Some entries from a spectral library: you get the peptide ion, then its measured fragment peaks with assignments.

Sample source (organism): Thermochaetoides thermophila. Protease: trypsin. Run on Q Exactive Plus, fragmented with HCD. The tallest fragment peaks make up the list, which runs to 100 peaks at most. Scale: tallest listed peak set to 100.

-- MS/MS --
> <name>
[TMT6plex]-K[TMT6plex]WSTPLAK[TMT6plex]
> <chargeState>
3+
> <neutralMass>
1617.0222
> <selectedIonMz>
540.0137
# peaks
- (110.071, 20)
- (120.080, 18)
- (132.080, 4)
- (136.075, 6)
- (173.470, 7)
- (175.119, 6)
- (177.102, 14)
- (183.149, 11)
- (211.144, 4)
- (230.170, 36) tag ion
- (235.107, 3)
- (243.654, 5)
- (248.147, 3)
- (248.180, 37)
- (280.220, 6)
- (294.216, 12) b1++
- (307.683, 7)
- (321.681, 10)
- (329.227, 7) y4++
- (348.722, 3)
- (364.226, 4)
- (367.228, 3)
- (373.259, 10)
- (376.275, 45) y1+
- (377.237, 7)
- (387.256, 9) b2++
- (416.775, 10)
- (424.249, 3)
- (430.772, 24) b3++
- (433.296, 11)
- (447.312, 30) y2+
- (459.277, 6)
- (459.785, 4)
- (467.298, 32)
- (472.291, 8) b4-H2O++
- (481.297, 40) b4++
- (486.302, 4)
- (488.789, 3)
- (495.287, 22)
- (498.339, 4)
- (500.324, 3)
- (514.296, 16)
- (516.322, 3)
- (523.343, 20)
- (525.338, 19)
- (525.673, 29)
- (528.005, 5)
- (528.342, 6)
- (530.348, 4)
- (534.011, 6) prec-H2O+++
- (534.345, 8) prec-H2O+++ isotope
- (537.311, 15)
- (548.320, 6)
- (560.395, 16) y3+
- (572.363, 6)
- (586.366, 12) b6++
- (587.427, 4) b1+
- (607.987, 3)
- (614.362, 7)
- (621.884, 9) b7++
- (630.888, 5)
- (638.371, 12)
- (641.353, 3)
- (642.355, 38)
- (657.449, 68) y4+
- (663.349, 6)
- (676.400, 3)
- (694.935, 12)
- (707.372, 11)
- (708.941, 3)
- (709.442, 4)
- (709.944, 6)
- (710.375, 3)
- (721.950, 3)
- (722.446, 4)
- (730.455, 25)
- (730.955, 93)
- (731.456, 100)
- (753.396, 3)
- (755.438, 5)
- (758.497, 10) y5+
- (776.464, 3)
- (780.418, 3)
- (785.436, 3)
- (804.458, 3)
- (810.416, 7)
- (812.461, 3)
- (826.440, 4)
- (845.434, 3)
- (845.527, 9) y6+
- (860.542, 6) b3+
- (866.425, 3)
- (867.439, 23)
- (933.591, 5) a4+
- (961.584, 9) b4+
- (1031.609, 9) y7+
- (1171.720, 3) b6+
- (1303.777, 6)
- (1307.790, 4)
- (1309.788, 3)
Confidence: very high

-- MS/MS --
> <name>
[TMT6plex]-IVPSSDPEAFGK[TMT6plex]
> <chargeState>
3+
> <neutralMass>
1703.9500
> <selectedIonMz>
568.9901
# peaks
- (110.071, 12)
- (116.070, 2)
- (120.080, 17) immonium F
- (136.075, 5)
- (141.102, 2)
- (169.097, 2)
- (173.468, 6)
- (175.119, 5)
- (185.092, 4) PS internal
- (191.117, 4)
- (199.107, 16) PE-CO internal
- (213.086, 3) DP internal
- (227.102, 32) PE internal
- (230.170, 18) tag ion
- (232.140, 3)
- (241.154, 2)
- (248.180, 14)
- (270.191, 2)
- (272.685, 5)
- (288.202, 2)
- (290.686, 3) y3++
- (291.711, 4)
- (298.139, 14) PEA internal
- (315.259, 5) a1+
- (333.181, 3)
- (342.129, 2) DPE internal
- (343.253, 19) b1+
- (345.196, 3)
- (365.238, 2)
- (369.138, 4)
- (376.274, 21) y1+
- (380.693, 2)
- (387.150, 6) PSSD internal
- (405.731, 3)
- (414.326, 4) a2+
- (430.246, 3) y6-H2O++
- (432.295, 3)
- (433.296, 83) y2+
- (439.252, 7) y6++
- (442.321, 48) b2+
- (447.312, 5)
- (454.257, 3)
- (463.262, 6)
- (473.326, 3)
- (480.777, 4)
- (483.286, 3)
- (492.264, 2)
- (494.750, 2)
- (511.284, 4)
- (527.783, 4)
- (531.332, 2)
- (540.315, 2)
- (544.365, 9)
- (546.380, 7)
- (549.313, 2)
- (554.309, 3)
- (563.299, 3)
- (572.296, 2)
- (579.362, 2)
- (580.322, 2)
- (580.364, 62) y3+
- (586.411, 3)
- (601.386, 11)
- (608.392, 3) b4-H2O+
- (610.410, 5)
- (612.296, 3)
- (626.407, 8) b4+
- (648.386, 3)
- (650.348, 5)
- (651.402, 38) y4+
- (677.343, 7)
- (694.363, 3)
- (695.425, 5) b5-H2O+
- (700.456, 2)
- (713.438, 13) b5+
- (717.878, 2)
- (718.439, 3)
- (723.496, 6)
- (750.974, 3)
- (756.488, 3)
- (760.380, 4)
- (762.434, 5) y5-H2O+
- (767.330, 4)
- (778.391, 5)
- (780.444, 12) y5+
- (781.457, 4)
- (784.480, 3)
- (787.439, 2)
- (799.504, 3)
- (810.454, 6) b6-H2O+
- (815.483, 4)
- (827.462, 3)
- (828.465, 100) b6+
- (856.475, 2)
- (877.496, 6) y6+
- (1006.504, 7)
- (1026.565, 2) a8+
- (1052.599, 4)
- (1054.561, 7) b8+
- (1125.595, 6) b9+
Confidence: very high